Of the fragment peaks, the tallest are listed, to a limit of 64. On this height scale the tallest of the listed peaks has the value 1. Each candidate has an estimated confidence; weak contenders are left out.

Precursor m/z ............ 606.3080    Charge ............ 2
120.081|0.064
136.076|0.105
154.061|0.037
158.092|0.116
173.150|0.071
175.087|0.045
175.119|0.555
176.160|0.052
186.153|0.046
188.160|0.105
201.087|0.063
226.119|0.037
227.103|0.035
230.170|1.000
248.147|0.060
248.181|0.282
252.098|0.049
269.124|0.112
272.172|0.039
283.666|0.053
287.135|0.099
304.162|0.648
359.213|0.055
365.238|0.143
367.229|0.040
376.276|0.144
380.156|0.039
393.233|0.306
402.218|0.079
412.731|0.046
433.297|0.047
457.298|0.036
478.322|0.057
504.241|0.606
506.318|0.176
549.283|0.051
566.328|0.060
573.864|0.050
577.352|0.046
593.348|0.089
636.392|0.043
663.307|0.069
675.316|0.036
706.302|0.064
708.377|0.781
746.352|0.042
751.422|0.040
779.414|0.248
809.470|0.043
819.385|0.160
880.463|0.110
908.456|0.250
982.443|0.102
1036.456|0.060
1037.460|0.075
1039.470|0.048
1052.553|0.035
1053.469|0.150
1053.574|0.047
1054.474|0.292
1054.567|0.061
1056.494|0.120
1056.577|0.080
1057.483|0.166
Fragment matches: Imm-Y (136.08); y1-NH3 (158.09); y1 (175.12); AE internal (201.09); whole tag (230.17); y2-NH3 (287.14); y2 (304.16); a1 (365.24); b1 (393.23); a2 (478.32); y4 (504.24); b2 (506.32); b3 (593.35); y6 (706.30); b4 (708.38); a5 (751.42); b5 (779.41); y7 (819.39); a6 (880.46); b6 (908.46)
Potential peptides:
1) [+229.1629]-YLSDAEER (99%)
Modified residues: a TMT 6/10/11-plex tag on the N-terminus | Backbone bonds with an ion: 7 of 7 | Protein match: OTU domain-containing protein 7B (OTUD7B, Q6GQQ9) | Location: 631-638

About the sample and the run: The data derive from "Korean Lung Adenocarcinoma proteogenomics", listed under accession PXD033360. Origin (species): Homo sapiens. Experimental condition: material: lung tissue; clinical group: never-smoker lung adenocarcinoma without EGFR or ALK alteration; extract: tryptic peptides, high-pH reversed-phase fraction, global proteome; fraction: 18. The proteins underwent trypsin digestion. Instrument: Q Exactive; fragmentation: HCD.